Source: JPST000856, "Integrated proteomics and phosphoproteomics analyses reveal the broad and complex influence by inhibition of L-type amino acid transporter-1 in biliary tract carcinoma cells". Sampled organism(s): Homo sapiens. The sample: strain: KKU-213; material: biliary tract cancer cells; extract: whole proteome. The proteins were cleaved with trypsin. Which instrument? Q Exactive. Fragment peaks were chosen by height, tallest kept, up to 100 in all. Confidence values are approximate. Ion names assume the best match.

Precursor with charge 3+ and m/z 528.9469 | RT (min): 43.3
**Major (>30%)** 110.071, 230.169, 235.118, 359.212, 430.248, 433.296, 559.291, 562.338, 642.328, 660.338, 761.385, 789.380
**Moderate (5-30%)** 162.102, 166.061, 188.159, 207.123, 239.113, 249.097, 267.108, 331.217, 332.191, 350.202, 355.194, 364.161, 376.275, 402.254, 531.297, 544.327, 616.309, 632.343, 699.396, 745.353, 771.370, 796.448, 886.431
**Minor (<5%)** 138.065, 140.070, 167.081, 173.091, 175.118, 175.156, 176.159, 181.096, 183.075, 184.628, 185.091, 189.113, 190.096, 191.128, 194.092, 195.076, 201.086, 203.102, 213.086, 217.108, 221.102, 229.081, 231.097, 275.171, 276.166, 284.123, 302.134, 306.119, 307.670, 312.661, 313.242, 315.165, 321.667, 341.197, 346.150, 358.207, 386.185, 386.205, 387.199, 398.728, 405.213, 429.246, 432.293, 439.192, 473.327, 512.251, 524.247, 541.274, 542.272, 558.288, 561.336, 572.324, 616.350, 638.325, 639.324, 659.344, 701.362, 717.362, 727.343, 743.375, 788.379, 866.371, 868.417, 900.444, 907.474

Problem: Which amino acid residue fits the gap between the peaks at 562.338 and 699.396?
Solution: A difference of 137.058 is observed; it matches histidine (H), residue mass 137.059.

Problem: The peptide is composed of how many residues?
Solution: It contains 10 residues.

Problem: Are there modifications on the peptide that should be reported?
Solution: Yes, list a TMT 6/10/11-plex tag on the N-terminus and a TMT 6/10/11-plex tag on K10.

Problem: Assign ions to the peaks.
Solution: immonium H = 110.07 | internal AE-CO = 173.09 | internal AE-H2O = 183.08 | internal AE = 201.09 | internal ET-CO = 203.10 | internal PH-CO = 207.12 | internal ET-H2O = 213.09 | tag ion = 230.17 | internal ET = 231.10 | internal PH = 235.12 | internal HE-CO = 239.11 | internal HE-H2O = 249.10 | internal HE = 267.11 | internal AET-H2O = 284.12 | internal AET = 302.13 | a1 = 331.22 | y4-H2O++ = 341.20 | internal EPH-H2O = 346.15 | y4++ = 350.20 | b1 = 359.21 | internal EPH = 364.16 | y1 = 376.28 | y5++ = 398.73 | a2 = 402.25 | b2 = 430.25 | y2 = 433.30 | b7++ = 512.25 | a3 = 531.30 | y3-H2O = 544.33 | b3 = 559.29 | y3 = 562.34 | a4 = 632.34 | b4-H2O = 642.33 | b4 = 660.34 | y4 = 699.40 | a5 = 761.39 | b5-H2O = 771.37 | b5 = 789.38 | y5 = 796.45 | b6-H2O = 868.42 | b6 = 886.43 | y6-H2O = 907.47

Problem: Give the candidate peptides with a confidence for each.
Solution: (+229.16)-EAETEPHEGK(+229.16) (99%)

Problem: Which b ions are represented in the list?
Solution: b1, b2, b3, b4, b5, b6 and b7.

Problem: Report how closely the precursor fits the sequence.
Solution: theoretical_mz=528.9472; error=-0.5 ppm.

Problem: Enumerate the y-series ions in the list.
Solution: y1, y2, y3, y4 and y5.